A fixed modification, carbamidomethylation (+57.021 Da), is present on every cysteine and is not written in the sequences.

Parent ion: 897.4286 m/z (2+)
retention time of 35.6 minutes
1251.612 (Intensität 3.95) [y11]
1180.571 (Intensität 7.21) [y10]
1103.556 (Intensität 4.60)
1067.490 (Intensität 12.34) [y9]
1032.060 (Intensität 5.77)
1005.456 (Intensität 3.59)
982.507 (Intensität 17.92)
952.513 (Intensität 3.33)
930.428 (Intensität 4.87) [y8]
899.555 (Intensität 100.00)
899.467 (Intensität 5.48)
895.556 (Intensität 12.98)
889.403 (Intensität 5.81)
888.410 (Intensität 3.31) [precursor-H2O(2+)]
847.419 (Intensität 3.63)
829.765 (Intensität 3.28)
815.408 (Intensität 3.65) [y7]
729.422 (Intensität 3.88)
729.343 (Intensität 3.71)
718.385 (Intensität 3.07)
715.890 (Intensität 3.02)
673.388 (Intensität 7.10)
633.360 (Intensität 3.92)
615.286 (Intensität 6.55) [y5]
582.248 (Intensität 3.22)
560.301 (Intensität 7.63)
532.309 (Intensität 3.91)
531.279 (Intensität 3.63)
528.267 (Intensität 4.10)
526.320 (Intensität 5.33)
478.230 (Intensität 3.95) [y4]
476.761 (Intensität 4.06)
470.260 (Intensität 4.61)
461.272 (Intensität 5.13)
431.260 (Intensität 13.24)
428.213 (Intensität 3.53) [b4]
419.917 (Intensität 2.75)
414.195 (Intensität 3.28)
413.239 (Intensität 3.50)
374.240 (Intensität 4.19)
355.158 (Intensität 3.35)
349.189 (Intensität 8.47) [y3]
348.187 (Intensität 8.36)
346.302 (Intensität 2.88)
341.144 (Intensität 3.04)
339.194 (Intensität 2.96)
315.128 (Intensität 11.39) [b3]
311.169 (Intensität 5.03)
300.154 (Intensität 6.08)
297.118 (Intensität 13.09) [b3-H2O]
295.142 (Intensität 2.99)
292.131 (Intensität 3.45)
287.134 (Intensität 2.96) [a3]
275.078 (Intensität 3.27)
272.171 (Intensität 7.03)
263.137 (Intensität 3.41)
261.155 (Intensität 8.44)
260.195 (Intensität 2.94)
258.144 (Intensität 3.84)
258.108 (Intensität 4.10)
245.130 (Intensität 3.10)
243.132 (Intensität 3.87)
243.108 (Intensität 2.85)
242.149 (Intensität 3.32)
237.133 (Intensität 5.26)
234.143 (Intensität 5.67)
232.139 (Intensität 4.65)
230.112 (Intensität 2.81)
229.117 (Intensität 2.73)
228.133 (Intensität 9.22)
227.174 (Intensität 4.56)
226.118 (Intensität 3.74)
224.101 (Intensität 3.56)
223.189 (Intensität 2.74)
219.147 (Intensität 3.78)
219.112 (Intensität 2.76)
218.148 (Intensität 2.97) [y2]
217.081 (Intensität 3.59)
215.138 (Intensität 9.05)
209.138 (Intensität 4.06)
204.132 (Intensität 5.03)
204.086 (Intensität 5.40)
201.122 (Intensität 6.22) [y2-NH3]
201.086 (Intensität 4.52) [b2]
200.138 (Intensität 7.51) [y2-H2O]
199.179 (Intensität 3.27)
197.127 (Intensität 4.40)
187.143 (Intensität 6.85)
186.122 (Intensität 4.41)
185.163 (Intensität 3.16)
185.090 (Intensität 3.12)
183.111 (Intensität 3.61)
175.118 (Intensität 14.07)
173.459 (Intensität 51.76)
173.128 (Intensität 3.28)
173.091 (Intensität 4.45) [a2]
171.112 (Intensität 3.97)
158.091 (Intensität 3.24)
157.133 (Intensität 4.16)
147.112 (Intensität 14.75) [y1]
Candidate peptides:
  EANLDAIHDTVHEMAK	0.99
Modifications: none
Monoisotopic mass: 1792.8414 Da
Error: +0.7 ppm
Intensity explained: 19%
Backbone bonds with an ion: 13 of 15
Order not shown by the fragments: E1-A2, T10-V11

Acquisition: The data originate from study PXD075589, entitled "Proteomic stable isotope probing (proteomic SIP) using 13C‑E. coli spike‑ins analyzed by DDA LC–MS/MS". The sample: organism: mouse gut microbiome with Escherichia coli spike-in; material: feces peptides spiked with E. coli peptides; treatment: 13C-labeled E. coli peptide spike-in; dose: 50 atom% 13C. The digest was prepared with trypsin. MS2 spectra: HCD, acquired on Orbitrap Fusion.